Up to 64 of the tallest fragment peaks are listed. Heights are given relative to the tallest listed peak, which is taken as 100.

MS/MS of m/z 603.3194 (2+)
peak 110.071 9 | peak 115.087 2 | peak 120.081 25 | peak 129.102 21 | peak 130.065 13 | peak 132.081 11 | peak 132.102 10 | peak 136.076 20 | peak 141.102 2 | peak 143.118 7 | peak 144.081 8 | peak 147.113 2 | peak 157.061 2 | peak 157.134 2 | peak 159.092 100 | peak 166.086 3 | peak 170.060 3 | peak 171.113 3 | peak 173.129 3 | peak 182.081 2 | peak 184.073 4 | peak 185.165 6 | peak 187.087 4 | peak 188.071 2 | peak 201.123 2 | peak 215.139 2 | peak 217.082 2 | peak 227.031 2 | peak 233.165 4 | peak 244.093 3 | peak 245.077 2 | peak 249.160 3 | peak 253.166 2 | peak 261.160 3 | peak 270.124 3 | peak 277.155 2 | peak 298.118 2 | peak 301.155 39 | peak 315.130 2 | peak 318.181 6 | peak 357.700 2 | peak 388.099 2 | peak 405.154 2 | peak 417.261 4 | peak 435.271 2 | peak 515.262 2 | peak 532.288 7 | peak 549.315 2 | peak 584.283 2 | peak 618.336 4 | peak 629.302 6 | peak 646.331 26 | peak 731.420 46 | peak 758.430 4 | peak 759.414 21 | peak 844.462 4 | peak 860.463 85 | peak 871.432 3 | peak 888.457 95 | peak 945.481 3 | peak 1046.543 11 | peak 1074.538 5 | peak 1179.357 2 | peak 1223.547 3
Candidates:
1. FLRDNLEWL (0.99)
Monoisotopic mass: 1204.6241 Da; Bond coverage: 7 of 8; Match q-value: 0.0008; Order not shown by the fragments: F1-L2
Fragment matches: imm W 159.092, b7 888.457, a7 860.463, a6 731.420, b5 646.331, imm F 120.081, b6 759.414, a8 1046.543, y1 132.102, b4 532.288, y2 318.181, b5-NH3 629.302, b8 1074.538, a5 618.336, a2 233.165, b3 417.261, y7 945.481, b7-NH3 871.432, b2 261.160, b4-NH3 515.262

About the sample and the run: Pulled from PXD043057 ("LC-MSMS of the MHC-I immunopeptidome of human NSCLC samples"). The sample derives from Homo sapiens. Experimental condition: material: lung tumor tissue; clinical group: non-small cell lung carcinoma; extract: MHC class I immunoprecipitation (W6/32), eluted peptides. Measurement was carried out with no protease digestion. The experiment used orbitrap as its mass spectrometer.